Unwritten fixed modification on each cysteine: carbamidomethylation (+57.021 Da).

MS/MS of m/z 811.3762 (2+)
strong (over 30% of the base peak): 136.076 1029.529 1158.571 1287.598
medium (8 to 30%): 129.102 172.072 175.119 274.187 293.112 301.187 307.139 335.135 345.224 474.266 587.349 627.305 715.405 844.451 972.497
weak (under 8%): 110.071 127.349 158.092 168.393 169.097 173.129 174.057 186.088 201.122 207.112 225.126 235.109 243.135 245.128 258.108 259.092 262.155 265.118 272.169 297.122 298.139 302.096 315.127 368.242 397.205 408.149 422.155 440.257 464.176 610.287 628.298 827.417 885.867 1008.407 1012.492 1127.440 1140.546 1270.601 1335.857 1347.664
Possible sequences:
* (+43.01)-GAYEEGQEQLEAVR, high
Modifications: carbamylation on the N-terminus | Theoretical neutral mass: 1620.7380 Da | Bond coverage: 11 of 13 | From protein: Myosin heavy chain, muscle isoform X13 (LOC409843, A0A7M7IMM0) | Order taken from the database: G1-A2, G6-Q7
Annotation: [(136.076, "immonium Y"), (158.092, "y1-NH3"), (172.072, "b2"), (175.119, "y1"), (186.088, "internal GQ"), (207.112, "internal AY-CO"), (235.109, "internal AY"), (243.135, "internal LE"), (258.108, "internal QE"), (259.092, "internal EE"), (265.118, "internal YE-CO"), (274.187, "y2"), (293.112, "internal YE"), (307.139, "a3"), (315.127, "internal EGQ"), (335.135, "b3"), (345.224, "y3"), (422.155, "internal YEE"), (464.176, "b4"), (474.266, "y4"), (587.349, "y5"), (715.405, "y6"), (827.417, "y7-NH3"), (844.451, "y7"), (1029.529, "y9"), (1158.571, "y10")]

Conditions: Taxonomy: Apis mellifera. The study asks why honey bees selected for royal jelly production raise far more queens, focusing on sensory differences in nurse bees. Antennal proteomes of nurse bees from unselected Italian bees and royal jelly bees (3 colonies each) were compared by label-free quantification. Proteolytic enzyme: trypsin. Spectra were acquired on Q Exactive.